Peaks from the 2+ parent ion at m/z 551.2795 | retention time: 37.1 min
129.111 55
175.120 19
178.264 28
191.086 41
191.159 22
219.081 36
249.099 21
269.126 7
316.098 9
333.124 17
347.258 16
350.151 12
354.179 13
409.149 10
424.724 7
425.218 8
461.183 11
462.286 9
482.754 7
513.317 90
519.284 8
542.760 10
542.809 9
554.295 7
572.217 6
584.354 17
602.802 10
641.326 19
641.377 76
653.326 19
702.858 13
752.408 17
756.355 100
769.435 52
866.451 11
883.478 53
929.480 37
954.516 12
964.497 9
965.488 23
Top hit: M(ox)ANQGAPQLR [near certain, 99%]
PTMs: oxidation on M1
Theoretical neutral mass: 1100.5397 Da
Backbone bonds with an ion: 7 of 9
Protein match: Acyl-CoA dehydrogenase protein (aidB, Q2K9P4)
Protein's organism: Rhizobium etli
Neutral mass: 1100.544 Da
Peak annotations:
  175.12 y1
  513.32 y4
  584.35 y5
  641.38 y6
  769.44 y7
  883.48 y8
  954.52 y9
  219.08 b2
  333.12 b3
  461.18 b4
  752.41 y7-17
  866.45 y8-17
  269.13 b3-64
  316.10 b3-17
  572.22 b6-17
  191.09 a2
  519.28 precursor-64^2+
  354.18 int. QGAP

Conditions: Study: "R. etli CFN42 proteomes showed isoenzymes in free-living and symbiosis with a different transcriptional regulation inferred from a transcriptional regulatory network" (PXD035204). This one is from Rhizobium etli CFN 42. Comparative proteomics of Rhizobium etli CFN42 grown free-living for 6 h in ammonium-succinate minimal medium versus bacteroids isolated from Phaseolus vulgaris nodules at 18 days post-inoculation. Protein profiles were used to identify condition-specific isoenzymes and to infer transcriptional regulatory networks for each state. The sample: strain: CFN42; material: bacteroids from root nodules; setting: symbiosis with Phaseolus vulgaris; time: 18 days post-inoculation. Proteins were proteolysed with trypsin. Acquisition: HCD on LTQ.